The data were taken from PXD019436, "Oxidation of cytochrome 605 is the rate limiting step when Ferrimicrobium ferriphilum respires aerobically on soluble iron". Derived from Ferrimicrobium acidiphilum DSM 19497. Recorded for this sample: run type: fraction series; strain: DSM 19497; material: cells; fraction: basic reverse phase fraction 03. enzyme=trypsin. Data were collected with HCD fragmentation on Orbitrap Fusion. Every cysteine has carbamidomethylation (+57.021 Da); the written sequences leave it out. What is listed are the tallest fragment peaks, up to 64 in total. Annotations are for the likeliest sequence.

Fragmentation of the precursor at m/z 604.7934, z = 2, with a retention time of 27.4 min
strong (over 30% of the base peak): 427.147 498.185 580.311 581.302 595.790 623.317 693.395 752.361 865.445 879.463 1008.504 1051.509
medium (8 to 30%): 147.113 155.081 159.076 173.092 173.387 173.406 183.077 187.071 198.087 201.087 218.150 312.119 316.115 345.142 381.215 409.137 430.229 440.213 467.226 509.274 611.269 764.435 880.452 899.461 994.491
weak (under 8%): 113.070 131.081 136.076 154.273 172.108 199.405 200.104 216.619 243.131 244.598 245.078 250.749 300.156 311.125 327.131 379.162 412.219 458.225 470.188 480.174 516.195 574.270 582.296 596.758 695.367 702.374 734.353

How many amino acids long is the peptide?
Length: 11 residues.

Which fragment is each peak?
147.113 y1+; 218.150 y2+; 381.215 y3+; 509.274 y4+; 580.311 y5+; 693.395 y6+; 764.435 y7+; 879.463 y8+; 1008.504 y9+; 201.087 b2+; 516.195 b5+; 183.077 b2-H2O+; 312.119 b3-H2O+; 427.147 b4-H2O+; 498.185 b5-H2O+; 611.269 b6-H2O+; 173.092 a2+; 595.790 p-H2O++; 159.076 internal DA-CO; 172.108 internal AQ-CO; 187.071 internal DA; 200.104 internal AQ; 245.078 internal Q[+0.9840]D; 300.156 internal DAI; 316.115 internal AQ[+0.9840]D; 136.076 imm(Y)

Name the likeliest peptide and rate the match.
{"Q[+0.9840]AQ[+0.9840]DAIAQYAK": 0.99}

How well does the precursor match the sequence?
The mass error is +0.1 ppm, as the calculated m/z is 604.7933.

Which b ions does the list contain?
b2 and b5.

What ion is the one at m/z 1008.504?
What appears at m/z 1008.504 is y9+, namely the last 9 residues (QDAIAQYAK), charge 1+.

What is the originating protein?
Small ribosomal subunit protein uS2 (rpsB, A0A0D8FWS9), residues 78 to 88.